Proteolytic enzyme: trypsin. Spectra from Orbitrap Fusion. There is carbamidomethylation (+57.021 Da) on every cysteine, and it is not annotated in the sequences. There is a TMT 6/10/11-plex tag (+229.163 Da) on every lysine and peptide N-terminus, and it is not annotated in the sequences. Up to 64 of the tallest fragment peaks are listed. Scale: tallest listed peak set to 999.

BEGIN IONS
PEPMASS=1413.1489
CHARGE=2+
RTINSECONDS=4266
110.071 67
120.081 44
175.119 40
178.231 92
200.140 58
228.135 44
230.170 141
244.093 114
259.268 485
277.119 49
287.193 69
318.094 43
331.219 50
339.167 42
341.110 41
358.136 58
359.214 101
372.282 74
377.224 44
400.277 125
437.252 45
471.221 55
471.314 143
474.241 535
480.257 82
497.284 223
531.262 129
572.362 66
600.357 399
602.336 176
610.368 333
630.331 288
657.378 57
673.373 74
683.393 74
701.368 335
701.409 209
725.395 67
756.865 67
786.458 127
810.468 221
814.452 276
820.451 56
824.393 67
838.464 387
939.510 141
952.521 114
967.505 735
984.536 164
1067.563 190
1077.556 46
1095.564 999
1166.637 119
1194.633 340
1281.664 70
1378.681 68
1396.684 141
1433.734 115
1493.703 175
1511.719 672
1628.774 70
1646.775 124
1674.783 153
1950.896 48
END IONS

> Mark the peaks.
b1 at 287.193, b2 at 400.277, b3 at 471.314, b4 at 600.357, b5 at 701.409, b6 at 838.464, b7 at 967.505, b8 at 1095.564, b9 at 1194.633, b10 at 1281.664, b11 at 1396.684, b12 at 1511.719, b13 at 1674.783, b15 at 1950.896, y4-H2O at 471.221, b5-H2O at 683.393, b6-H2O at 820.451, b8-H2O at 1077.556, b11-H2O at 1378.681, b12-H2O at 1493.703, a2 at 372.282, a4 at 572.362, a6 at 810.468, a7 at 939.510, a8 at 1067.563, a9 at 1166.637, internal QV-CO at 200.140, internal QV at 228.135, internal DQ at 244.093, internal FE at 277.119, internal SDD at 318.094, internal DQN at 358.136, imm. H at 110.071, imm. F at 120.081, tag ion at 230.170

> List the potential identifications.
* GLAETHEQVSDDYFEGTIDQNLD, probability 0.99